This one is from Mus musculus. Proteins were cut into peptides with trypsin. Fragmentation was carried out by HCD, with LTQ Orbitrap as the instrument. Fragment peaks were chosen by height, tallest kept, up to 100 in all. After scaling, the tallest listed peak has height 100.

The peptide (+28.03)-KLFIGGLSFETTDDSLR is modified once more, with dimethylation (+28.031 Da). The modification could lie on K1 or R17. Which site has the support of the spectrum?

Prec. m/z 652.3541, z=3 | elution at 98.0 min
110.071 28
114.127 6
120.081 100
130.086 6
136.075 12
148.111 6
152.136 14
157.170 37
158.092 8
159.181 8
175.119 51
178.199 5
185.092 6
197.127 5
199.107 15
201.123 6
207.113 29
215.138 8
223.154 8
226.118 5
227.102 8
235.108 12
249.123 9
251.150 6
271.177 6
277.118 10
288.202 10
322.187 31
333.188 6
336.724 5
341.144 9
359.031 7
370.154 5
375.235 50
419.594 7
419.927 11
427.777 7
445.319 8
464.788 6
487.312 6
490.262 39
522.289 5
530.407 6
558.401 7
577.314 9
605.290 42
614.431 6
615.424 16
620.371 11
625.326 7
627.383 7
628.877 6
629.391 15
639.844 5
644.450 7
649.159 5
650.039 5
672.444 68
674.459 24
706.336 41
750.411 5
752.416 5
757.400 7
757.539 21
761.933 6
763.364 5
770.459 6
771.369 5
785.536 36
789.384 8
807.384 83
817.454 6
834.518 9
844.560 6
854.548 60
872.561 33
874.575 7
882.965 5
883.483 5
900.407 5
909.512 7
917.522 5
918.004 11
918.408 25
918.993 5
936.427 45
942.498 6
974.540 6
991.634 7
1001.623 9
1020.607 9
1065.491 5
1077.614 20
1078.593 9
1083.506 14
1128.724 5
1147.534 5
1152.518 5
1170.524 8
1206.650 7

It is K1, and not R17, that fits y1 at 175.119, b6 at 672.444 and y7 at 807.384. K1 is the site: (+28.03)-K(+28.03)LFIGGLSFETTDDSLR.

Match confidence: 90%
Fragment annotation: Imm-F at 120.081; a1 at 157.170; y1-17 at 158.092; y1 at 175.119; LS internal at 201.123; SF-28 internal at 207.113; SF internal at 235.108; FE-28 internal at 249.123; y2-17 at 271.177; FE internal at 277.118; y2 at 288.202; b6(2+) at 336.724; y3 at 375.235; b8-18(2+) at 427.777; b3 at 445.319; y4 at 490.262; a4 at 530.407; b4 at 558.401; y5 at 605.290; b5 at 615.424; a6 at 644.450; b6 at 672.444; y6 at 706.336; a7 at 757.539; b7 at 785.536; y7 at 807.384; a8 at 844.560; b8-18 at 854.548; b8 at 872.561; y8 at 936.427; b9-18 at 1001.623; y9-18 at 1065.491; y9 at 1083.506; y10-18 at 1152.518; y10 at 1170.524